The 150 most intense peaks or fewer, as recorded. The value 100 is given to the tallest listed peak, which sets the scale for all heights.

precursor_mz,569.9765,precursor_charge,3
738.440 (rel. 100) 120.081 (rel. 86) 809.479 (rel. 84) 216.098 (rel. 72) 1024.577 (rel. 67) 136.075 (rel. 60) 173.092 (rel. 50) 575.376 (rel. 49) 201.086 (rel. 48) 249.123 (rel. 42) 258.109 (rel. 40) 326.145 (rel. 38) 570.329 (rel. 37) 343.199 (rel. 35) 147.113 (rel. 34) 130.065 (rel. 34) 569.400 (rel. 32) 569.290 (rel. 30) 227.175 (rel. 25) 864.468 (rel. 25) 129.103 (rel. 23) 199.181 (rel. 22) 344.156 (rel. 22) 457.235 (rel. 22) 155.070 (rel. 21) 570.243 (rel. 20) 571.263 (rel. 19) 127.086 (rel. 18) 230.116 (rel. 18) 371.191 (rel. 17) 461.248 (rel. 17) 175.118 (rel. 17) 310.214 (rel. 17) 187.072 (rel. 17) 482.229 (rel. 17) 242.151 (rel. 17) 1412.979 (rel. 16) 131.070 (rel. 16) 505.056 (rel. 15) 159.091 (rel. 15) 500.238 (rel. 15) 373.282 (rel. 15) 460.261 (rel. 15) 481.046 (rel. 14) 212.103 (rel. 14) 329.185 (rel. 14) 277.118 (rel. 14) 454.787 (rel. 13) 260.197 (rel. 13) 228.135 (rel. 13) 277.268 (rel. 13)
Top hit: AELGEAISQAYTITIK
Probability correct: 0.98
Other possibilities: none
Modifications: none
Theoretical neutral mass: 1706.9091 Da
Mass error: -0.8 ppm
Matched intensity: 51%
Bond coverage: 9 of 15
Protein match: Polyribonucleotide nucleotidyltransferase (pnp, Q9HV59)
Organism: Pseudomonas aeruginosa
Residues whose order the peaks leave open: A1-E2, L3-G4, A6-I7, S8-Q9, T12-T14
Peak assignments: 129.103 [y(1)-18]; 136.075 [imm(Y)]; 147.113 [y(1)]; 173.092 [a(2)]; 187.072 [internal GE]; 201.086 [b(2)]; 216.098 [internal SQ]; 258.109 [internal GEA]; 260.197 [y(2)]; 329.185 [internal ISQ]; 343.199 [a(4)]; 371.191 [b(4)]; 460.261 [y(8)-18(2+)]; 482.229 [b(5)-18]; 500.238 [b(5)]; 575.376 [y(5)]; 738.440 [y(6)]; 809.479 [y(7)]; 1024.577 [y(9)]

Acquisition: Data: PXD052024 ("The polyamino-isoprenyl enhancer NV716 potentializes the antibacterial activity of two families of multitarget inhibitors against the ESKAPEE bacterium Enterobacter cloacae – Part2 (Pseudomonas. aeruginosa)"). The material is from Pseudomonas aeruginosa BWHPSA046. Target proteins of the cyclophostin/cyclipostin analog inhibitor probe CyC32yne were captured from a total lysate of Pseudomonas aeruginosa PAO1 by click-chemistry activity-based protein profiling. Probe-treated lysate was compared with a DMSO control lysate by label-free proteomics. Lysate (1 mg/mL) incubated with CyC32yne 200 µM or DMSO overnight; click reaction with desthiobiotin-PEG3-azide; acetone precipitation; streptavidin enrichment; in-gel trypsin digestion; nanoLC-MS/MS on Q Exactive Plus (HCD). The sample: strain: PAO1; material: total cell lysate; extract: streptavidin enrichment of desthiobiotin-clicked proteins. Digestion of the proteins employed trypsin. Recorded on Q Exactive Plus. Multiply charged fragments may be listed at their singly charged m/z, since the data were charge-deconvoluted.